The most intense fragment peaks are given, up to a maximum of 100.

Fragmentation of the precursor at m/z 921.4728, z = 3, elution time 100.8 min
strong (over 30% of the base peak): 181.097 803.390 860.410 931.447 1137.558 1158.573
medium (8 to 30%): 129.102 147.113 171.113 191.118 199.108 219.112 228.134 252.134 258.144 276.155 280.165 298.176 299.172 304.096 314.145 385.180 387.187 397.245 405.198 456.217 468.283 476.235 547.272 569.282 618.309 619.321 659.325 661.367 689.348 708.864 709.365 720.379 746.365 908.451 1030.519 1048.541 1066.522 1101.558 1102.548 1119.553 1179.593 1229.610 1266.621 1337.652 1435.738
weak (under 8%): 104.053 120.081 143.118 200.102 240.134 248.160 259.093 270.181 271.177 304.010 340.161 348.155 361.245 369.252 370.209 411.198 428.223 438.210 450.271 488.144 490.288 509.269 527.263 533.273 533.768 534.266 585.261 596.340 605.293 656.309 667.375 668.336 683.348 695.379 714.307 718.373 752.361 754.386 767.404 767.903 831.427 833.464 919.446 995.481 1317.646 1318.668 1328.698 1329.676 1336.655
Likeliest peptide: AFEEKFGVSAAPTVVAGAVAGGGAAAAEEK
Certainty: 99%
Modified residues: none; Elemental formula: C122H192N32O41; Theoretical neutral mass: 2761.3923 Da; Cleavages seen: 24 of 29; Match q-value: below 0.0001; From protein: Large ribosomal subunit protein bL12 (rplL, A0AAI8MNQ1); Protein positions: 26-55; Protein's organism: Helicobacter cinaedi; Order taken from the database: A1-F2, E4-K5, G7-V8, P12-T13
Ions assigned: 120.081 [imm. F] | 129.102 [y1-H2O] | 143.118 [int VA-CO] | 147.113 [y1] | 171.113 [int VA] | 181.097 [int PT-H2O] | 191.118 [a2] | 199.108 [int PT] | 200.102 [int AGA] | 219.112 [b2] | 228.134 [int VAG] | 240.134 [int AAP] | 258.144 [y2-H2O] | 259.093 [int EE] | 270.181 [int VVA] | 276.155 [y2] | 280.165 [int PTV-H2O] | 298.176 [int PTV] | 299.172 [int VAGA] | 348.155 [b3] | 387.187 [y3-H2O] | 397.245 [int PTVV] | 405.198 [y3] | 468.283 [int PTVVA] | 476.235 [y4] | 533.768 [b10^2+] | 534.266 [b10^2+ iso1] | 547.272 [y5] | 569.282 [b11^2+] | 605.293 [b5] | 618.309 [y6] | 659.325 [b13-H2O^2+] | 668.336 [b13^2+] | 689.348 [y7] | 708.864 [b14-H2O^2+] | 709.365 [b14-H2O^2+ iso1] | 746.365 [y8] | 752.361 [b6] | 767.404 [b15^2+] | 767.903 [b15^2+ iso1] | 803.390 [y9] | 831.427 [b17^2+] | 860.410 [y10] | 908.451 [b8] | 931.447 [y11] | 995.481 [b9] | 1030.519 [y12] | 1066.522 [b10] | 1101.558 [y13] | 1119.553 [b11-H2O] | 1137.558 [b11] | 1158.573 [y14] | 1229.610 [y15] | 1317.646 [b13-H2O]
Apparently also in the isolation window: SDMGDASMQSITEEITK/2 at m/z 921.91, with 248.160 [y2] | 361.245 [y3] | 490.288 [y4] | 720.379 [y6] | 833.464 [y7] | 1179.593 [y10] | 1266.621 [y11] | 1337.652 [y12]

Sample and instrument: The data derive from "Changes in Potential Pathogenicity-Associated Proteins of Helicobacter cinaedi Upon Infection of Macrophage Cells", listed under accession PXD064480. Sample origin: Helicobacter cinaedi CCUG 18818 = ATCC BAA-847. Sample conditions: strain: ATCC BAA-847. Protein digestion was performed with trypsin. For these measurements the instrument was Q Exactive HF.